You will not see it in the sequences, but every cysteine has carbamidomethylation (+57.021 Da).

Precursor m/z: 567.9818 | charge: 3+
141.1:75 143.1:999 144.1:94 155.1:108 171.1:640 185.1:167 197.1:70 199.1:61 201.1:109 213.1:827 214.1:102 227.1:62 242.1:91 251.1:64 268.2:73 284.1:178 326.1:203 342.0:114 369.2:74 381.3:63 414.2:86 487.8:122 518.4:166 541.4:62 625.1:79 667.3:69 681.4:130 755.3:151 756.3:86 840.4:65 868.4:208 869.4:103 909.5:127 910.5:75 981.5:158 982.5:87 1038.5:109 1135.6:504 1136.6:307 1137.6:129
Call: GLAPDLPEDLYHLIK(+8.01)
Match confidence: 0.99
Runners-up: none in contention
Formula: C73[13C]6H124N16[15N]2O23
Calculated monoisotopic mass: 1700.9229 Da
Mass error: +0.4 ppm
Organism: Homo sapiens
Neutral mass: 1700.924 Da
Order taken from the database: G1-L2, P4-D5, D9-L10
Peak annotations: a2 = 143.1, y1 = 155.1, b2 = 171.1, b3 = 242.1, y2-NH3 = 251.1, y2 = 268.2, b6²⁺ = 284.1, y3 = 381.3, y12³⁺ = 487.8, y4 = 518.4, y10²⁺ = 625.1, y5 = 681.4, y7 = 909.5, y7 13C = 910.5, y8 = 1038.5, y9 = 1135.6, y9 13C = 1136.6

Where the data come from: The material is from Homo sapiens. For these measurements the instrument was Orbitrap Fusion. Expect fragment mass errors of up to 0.5 m/z.